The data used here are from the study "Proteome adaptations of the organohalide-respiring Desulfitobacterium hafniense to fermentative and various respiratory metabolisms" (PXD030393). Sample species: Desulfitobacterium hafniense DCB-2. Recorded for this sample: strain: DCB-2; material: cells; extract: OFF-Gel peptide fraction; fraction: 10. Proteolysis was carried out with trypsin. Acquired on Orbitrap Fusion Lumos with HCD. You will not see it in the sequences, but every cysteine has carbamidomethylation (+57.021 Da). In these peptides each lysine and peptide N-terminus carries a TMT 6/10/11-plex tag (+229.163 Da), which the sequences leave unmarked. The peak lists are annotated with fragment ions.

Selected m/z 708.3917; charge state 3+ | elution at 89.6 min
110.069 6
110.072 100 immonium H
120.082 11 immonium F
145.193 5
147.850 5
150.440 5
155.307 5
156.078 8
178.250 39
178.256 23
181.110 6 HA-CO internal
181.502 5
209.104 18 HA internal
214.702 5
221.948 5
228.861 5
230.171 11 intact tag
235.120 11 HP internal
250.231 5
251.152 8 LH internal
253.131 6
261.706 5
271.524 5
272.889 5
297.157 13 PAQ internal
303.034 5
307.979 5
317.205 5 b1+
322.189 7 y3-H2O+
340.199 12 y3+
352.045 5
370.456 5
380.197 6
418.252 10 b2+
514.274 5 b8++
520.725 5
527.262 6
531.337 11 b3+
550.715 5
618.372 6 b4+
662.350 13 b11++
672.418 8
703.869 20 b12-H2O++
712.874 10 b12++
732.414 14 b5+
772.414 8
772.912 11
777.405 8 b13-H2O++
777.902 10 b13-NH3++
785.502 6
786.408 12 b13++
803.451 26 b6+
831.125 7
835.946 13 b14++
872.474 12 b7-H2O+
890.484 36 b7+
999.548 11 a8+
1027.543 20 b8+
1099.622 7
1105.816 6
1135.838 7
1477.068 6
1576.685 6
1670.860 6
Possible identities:
1) STISNASHPAQTFVLHAL | 99%
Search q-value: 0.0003 | Protein: Aminotransferase class I and II (Dhaf_2948, B8FYP8) | Residues: 306-323 | Protein's organism: Desulfitobacterium hafniense | Measured neutral mass: 2122.153 Da | Peptide ends: one end was not made by the enzyme